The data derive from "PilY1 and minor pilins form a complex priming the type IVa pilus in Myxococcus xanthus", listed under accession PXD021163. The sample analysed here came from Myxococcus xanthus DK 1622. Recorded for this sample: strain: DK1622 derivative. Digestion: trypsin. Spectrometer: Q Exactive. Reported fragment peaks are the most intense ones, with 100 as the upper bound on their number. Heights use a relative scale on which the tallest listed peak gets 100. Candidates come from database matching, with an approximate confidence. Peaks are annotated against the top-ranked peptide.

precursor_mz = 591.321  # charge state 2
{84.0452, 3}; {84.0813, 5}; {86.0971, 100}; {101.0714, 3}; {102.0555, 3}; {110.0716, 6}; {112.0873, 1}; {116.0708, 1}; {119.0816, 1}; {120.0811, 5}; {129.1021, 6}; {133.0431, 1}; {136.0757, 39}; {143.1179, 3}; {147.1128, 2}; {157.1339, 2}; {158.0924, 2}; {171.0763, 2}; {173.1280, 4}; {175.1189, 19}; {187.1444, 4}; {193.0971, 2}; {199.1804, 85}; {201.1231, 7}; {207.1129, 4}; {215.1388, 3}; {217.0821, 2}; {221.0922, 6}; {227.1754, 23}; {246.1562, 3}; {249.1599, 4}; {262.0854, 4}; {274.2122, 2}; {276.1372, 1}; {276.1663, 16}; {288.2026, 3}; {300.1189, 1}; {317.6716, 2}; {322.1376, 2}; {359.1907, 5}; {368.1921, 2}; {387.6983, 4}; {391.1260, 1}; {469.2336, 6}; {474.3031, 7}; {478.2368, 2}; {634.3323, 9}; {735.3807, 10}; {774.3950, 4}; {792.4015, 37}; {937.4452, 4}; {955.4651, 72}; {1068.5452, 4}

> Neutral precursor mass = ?
The expression (m/z − 1.00728) × 2 evaluates to 1180.627 Da.

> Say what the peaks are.
mz,ion
86.0971,imm(L/I)
199.1804,a2
955.4651,y8
136.0757,imm(Y)
792.4015,y7
227.1754,b2
175.1189,y1
735.3807,y6
634.3323,y5
474.3031,y4
221.0922,int YG
469.2336,y8-18(2+)
359.1907,y6-18(2+)
387.6983,y7-18(2+)
262.0854,int TC(cam)
774.3950,y7-18
1068.5452,y9
288.2026,y2
158.0924,y1-17
193.0971,int YG-28
478.2368,y8(2+)
317.6716,y5(2+)
368.1921,y6(2+)
322.1376,int YGT
133.0431,imm(C(cam))
112.0873,imm(R-17)

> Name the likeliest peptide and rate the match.
#1 LIYGTC(cam)SVLR [near certain]